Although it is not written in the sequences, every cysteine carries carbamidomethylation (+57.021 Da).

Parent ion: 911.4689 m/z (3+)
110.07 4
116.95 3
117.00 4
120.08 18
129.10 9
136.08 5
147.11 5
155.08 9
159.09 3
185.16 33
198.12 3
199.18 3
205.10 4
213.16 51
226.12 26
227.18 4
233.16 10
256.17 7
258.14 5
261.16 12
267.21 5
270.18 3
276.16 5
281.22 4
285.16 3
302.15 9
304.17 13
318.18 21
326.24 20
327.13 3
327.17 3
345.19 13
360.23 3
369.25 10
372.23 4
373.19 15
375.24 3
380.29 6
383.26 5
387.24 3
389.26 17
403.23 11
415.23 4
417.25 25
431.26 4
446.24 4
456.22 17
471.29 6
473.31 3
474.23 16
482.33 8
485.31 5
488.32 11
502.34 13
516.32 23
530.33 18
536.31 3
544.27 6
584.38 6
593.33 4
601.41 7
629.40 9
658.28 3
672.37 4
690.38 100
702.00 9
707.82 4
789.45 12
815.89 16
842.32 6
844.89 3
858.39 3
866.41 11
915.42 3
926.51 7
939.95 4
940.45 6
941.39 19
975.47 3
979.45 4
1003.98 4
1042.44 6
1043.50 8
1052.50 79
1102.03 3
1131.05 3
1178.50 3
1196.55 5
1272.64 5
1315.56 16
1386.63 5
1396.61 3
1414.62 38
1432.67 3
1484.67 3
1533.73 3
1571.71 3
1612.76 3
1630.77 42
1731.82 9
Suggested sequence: VILFGVPGAFTPTCSMQHVPGFIEK 99%
Elemental formula: C127H194N30O33S2
Theoretical neutral mass: 2731.3866 Da
Share of listed intensity explained: 68%
Bond coverage: 20 of 24
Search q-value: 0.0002
Residues the ladder does not order: V1-I2, S15-Q17, F22-I23
Interpreted peaks:
Imm-H: 110.07
Imm-F: 120.08
y1-H2O: 129.10
y1: 147.11
PG internal: 155.08
a2: 185.16
IL-CO internal: 199.18
FG internal: 205.10
b2: 213.16
PGA internal: 226.12
IL internal: 227.18
LF-CO internal: 233.16
y2-H2O: 258.14
LF internal: 261.16
y2: 276.16
PGF internal: 302.15
FGV internal: 304.17
LFG internal: 318.18
b3: 326.24
PGAF internal: 373.19
PGFI internal: 415.23
LFGV internal: 417.25
ILFG internal: 431.26
b4: 473.31
PGAFT internal: 474.23
a5: 502.34
b5: 530.33
y4: 536.31
PGFIE internal: 544.27
y5: 593.33
a6: 601.41
b6: 629.40
y6-H2O: 672.37
y6: 690.38
y7: 789.45
y14²⁺: 815.89
y15²⁺: 866.41
y8: 926.51
y16²⁺: 939.95
y16²⁺ iso1: 940.45
y17²⁺: 975.47
y18²⁺: 1003.98
y19-H2O²⁺: 1043.50
y19²⁺: 1052.50
y20²⁺: 1102.03
y11: 1272.64
y12: 1432.67
y13: 1533.73
y14-H2O: 1612.76
y14: 1630.77
y15: 1731.82

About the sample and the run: Sample conditions: organism: Brassica napus; material: rapeseed protein isolate; extract: alkaline extraction, acid precipitation, soluble at pH 7.2, ultrafiltration 3 kDa. Proteins were proteolysed with trypsin. MS2 spectra: HCD, acquired on Orbitrap Exploris 480.